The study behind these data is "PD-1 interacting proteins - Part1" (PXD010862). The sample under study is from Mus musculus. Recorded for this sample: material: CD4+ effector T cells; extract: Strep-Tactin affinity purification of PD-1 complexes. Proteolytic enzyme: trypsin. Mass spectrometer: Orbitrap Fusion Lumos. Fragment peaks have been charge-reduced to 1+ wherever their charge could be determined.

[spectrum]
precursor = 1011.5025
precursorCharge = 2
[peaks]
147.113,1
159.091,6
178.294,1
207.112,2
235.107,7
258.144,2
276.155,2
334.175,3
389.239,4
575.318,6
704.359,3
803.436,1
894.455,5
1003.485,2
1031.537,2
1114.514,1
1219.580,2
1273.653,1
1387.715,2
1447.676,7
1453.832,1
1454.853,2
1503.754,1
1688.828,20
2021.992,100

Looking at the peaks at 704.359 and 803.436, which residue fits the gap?
gap=99.077; residue=valine (V); residue mass=99.068

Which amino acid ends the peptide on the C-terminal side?
K (lysine).

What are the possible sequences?
AYVWDNNKDLVEWLEK
Confidence: confident
Not ruled out: nothing close

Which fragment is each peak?
ion	m/z
p	2021.99
y13	1688.83
b2	235.11
b12	1447.68
imm W	159.09
y4	575.32
y14²⁺	894.46
y3	389.24
b3	334.18
y5	704.36
a2	207.11
y8	1031.54
b10	1219.58
y2	276.16
y11	1387.72
y2-H2O	258.14
y6	803.44
y1	147.11

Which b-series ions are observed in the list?
b2, b3, b10 and b12.